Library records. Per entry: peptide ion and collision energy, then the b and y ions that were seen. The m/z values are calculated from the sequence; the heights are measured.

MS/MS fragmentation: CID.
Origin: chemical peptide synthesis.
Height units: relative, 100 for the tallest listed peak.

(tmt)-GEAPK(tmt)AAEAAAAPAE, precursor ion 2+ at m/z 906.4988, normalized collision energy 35
316.15 3 y3
416.23 2 b2
487.27 2 b3
542.33 2 b7^2
606.85 9 b8^2
642.37 7 b9^2
677.89 21 b10^2
713.41 50 b11^2
748.93 100 b12^2
797.45 1 b13^2
800.38 1 y9
832.97 13 b14^2
871.42 2 y10
941.58 1 b5
1212.70 2 b8
1283.74 1 b9
1325.73 1 y12
1425.81 3 b11
1496.85 6 b12

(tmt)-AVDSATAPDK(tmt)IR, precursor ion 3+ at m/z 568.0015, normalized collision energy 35
175.12 3 y1
301.21 5 b1
323.23 45 y3^2
380.75 1 y4^2
400.28 6 b2
429.27 15 y5^2
464.79 11 y6^2
515.30 49 b3
550.83 2 y8^2
594.35 100 y9^2
602.33 5 b4
645.46 3 y3
651.86 9 y10^2
673.37 10 b5
701.40 16 y11^2
707.90 11 b10^2
764.44 19 b11^2
774.42 41 b6
845.46 7 b7
857.54 12 y5
928.58 2 y6
1029.63 2 y7
1057.54 12 b9

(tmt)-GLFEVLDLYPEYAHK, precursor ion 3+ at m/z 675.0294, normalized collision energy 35
372.69 12 y6^2
400.28 4 b2
454.22 8 y7^2
510.76 4 y8^2
518.27 4 y4
547.34 12 b3
568.27 8 y9^2
624.82 12 y10^2
647.31 21 y5
744.37 100 y6
775.46 46 b5
888.54 8 b6
907.43 33 y7
938.99 12 b14^2
1003.57 38 b7
1020.51 8 y8
1116.65 21 b8
1135.54 8 y9
1279.71 4 b9

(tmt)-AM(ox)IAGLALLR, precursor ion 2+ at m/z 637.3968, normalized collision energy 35
288.20 41 y2
301.21 76 b1
357.24 3 y7^2
401.29 35 y3
413.78 12 y8^2
448.24 32 b2
472.32 50 y4
561.33 56 b3
585.41 29 y5
632.36 9 b4
642.43 47 y6
689.39 44 b5
713.47 79 y7
802.47 53 b6
826.55 59 y8
873.51 91 b7
973.59 56 y9
986.59 100 b8
1099.67 100 b9

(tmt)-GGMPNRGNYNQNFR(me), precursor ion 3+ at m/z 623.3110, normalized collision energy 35
189.13 5 y1
287.19 3 b1
336.20 3 y2
344.21 6 b2
346.68 2 y5^2
421.73 12 b6^2
450.24 2 b7^2
450.25 5 y3
475.25 80 b3
485.23 4 y7^2
507.26 12 b8^2
513.74 4 y8^2
572.31 8 b4
578.30 17 y4
588.79 11 b9^2
591.79 19 y9^2
645.81 17 b10^2
648.81 2 y10^2
686.35 31 b5
692.35 18 y5
697.34 9 y11^2
709.84 17 b11^2
762.86 2 y12^2
766.86 51 b12^2
791.37 5 y13^2
840.40 44 b13^2
842.45 100 b6
855.41 100 y6
899.47 1 b7
969.45 4 y7
1013.51 14 b8
1026.48 13 y8

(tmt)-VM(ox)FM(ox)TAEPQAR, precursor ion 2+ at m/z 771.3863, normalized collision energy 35
329.24 13 b1
374.21 2 y3
471.27 100 y4
476.27 2 b2
600.31 4 y5
607.27 1 y10^2
623.34 4 b3
671.35 8 y6
871.43 2 b5
919.43 3 y8
942.46 5 b6
1066.50 6 y9
1071.51 61 b7
1168.56 5 b8
1213.53 11 y10
1296.62 2 b9
1367.65 4 b10

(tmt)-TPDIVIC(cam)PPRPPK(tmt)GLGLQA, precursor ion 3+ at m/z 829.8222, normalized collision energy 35
331.22 35 b1
501.30 3 y5
543.30 70 b3
555.35 5 y9^2
633.40 5 y10^2
656.38 27 b4
681.92 5 y11^2
689.89 16 b10^2
730.45 46 y12^2
738.42 5 b11^2
755.45 30 b5
786.94 11 b12^2
810.47 22 y13^2
867.01 14 y14^2
868.53 19 b6
915.58 5 y7
916.54 24 y15^2
965.57 3 b13^2
973.08 81 y16^2
994.08 5 b14^2
1012.64 3 y8
1028.56 19 b7
1030.60 11 y17^2
1050.62 3 b15^2
1079.12 100 y18^2
1109.69 30 y9
1135.68 5 b17^2
1362.84 3 y11
1459.89 27 y12
1619.93 11 y13
1733.01 5 y14

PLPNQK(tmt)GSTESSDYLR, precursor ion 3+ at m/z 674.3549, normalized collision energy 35
211.14 3 b2
451.27 10 y3
454.28 7 b6^2
641.35 13 b10^2
653.33 100 y5
736.38 7 y11^2
740.36 7 y6
785.90 7 b13^2
800.41 10 y12^2
857.43 7 y13^2
869.40 7 y7
905.96 73 y14^2
923.97 3 b15^2
970.45 7 y8
1114.50 7 y10

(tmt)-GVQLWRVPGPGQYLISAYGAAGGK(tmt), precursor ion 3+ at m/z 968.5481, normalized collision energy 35
376.28 10 y1
386.26 3 b2
433.30 5 y2
485.30 3 b6^2
490.32 15 y3
505.78 2 y9^2
514.32 5 b3
534.83 3 b7^2
561.36 15 y4
562.32 5 y10^2
583.36 3 b8^2
611.87 3 b9^2
627.40 5 b4
632.39 12 y5
660.39 5 b10^2
688.90 3 b11^2
689.41 31 y6
700.39 5 y12^2
752.93 8 b12^2
764.42 3 y13^2
792.93 5 y14^2
813.48 5 b5
834.46 24 b13^2
841.46 3 y15^2
852.48 27 y7
869.97 3 y16^2
891.01 39 b14^2
918.50 25 y17^2
923.51 20 y8
947.55 100 b15^2
969.58 3 b6
991.06 14 b16^2
1010.55 25 y9
1026.58 29 b17^2
1046.08 7 y19^2
1068.65 17 b7
1108.11 25 b18^2
1123.63 17 y10
1136.63 25 b19^2
1139.12 10 y20^2
1165.70 2 b8
1172.14 34 b20^2
1195.66 8 y21^2
1207.66 34 b21^2
1222.73 8 b9
1236.17 5 b22^2
1236.71 15 y11
1259.69 5 y22^2
1264.68 7 b23^2
1309.23 5 y23^2
1319.78 5 b10
1376.80 3 b11
1399.78 3 y12
1504.86 2 b12
1667.92 2 b13
1781.01 7 b14
1835.99 2 y17